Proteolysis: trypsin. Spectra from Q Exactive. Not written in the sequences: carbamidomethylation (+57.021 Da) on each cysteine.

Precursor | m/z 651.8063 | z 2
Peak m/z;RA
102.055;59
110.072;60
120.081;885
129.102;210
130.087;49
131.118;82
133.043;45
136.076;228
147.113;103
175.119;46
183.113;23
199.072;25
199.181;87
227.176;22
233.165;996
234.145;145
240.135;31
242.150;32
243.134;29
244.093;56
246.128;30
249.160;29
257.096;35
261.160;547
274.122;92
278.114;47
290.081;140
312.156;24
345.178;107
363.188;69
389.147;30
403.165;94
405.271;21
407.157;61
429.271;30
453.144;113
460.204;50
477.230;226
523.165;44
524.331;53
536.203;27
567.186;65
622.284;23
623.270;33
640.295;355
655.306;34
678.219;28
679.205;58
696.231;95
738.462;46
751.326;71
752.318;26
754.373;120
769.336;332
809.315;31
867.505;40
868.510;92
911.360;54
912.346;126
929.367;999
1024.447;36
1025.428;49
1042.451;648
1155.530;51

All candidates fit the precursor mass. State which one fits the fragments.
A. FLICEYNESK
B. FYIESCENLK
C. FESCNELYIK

A, which is FLICEYNESK. Looking at matched b and y ions, we get 10 for A, 4 for B and 2 for C.

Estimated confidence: confident
Annotation: 102.06 -> Imm-E, 120.08 -> Imm-F, 129.10 -> y1-H2O, 130.09 -> y1-NH3, 133.04 -> Imm-C(cam), 136.08 -> Imm-Y, 147.11 -> y1, 199.18 -> int. LI-CO, 227.18 -> int. LI, 233.17 -> a2, 234.15 -> y2, 244.09 -> int. NE, 246.13 -> int. IC-CO, 261.16 -> b2, 274.12 -> int. IC, 278.11 -> int. YN, 290.08 -> int. CE, 345.18 -> y3-H2O, 363.19 -> y3, 389.15 -> int. EYN-H2O, 403.17 -> int. ICE, 407.16 -> int. EYN, 453.14 -> int. CEY, 460.20 -> y4-NH3, 477.23 -> y4, 536.20 -> int. EYNE, 567.19 -> int. CEYN, 622.28 -> y5-H2O, 623.27 -> y5-NH3, 640.30 -> y5, 751.33 -> y6-H2O, 752.32 -> y6-NH3, 769.34 -> y6, 911.36 -> y7-H2O, 912.35 -> y7-NH3, 929.37 -> y7, 1024.45 -> y8-H2O, 1025.43 -> y8-NH3, 1042.45 -> y8, 1155.53 -> y9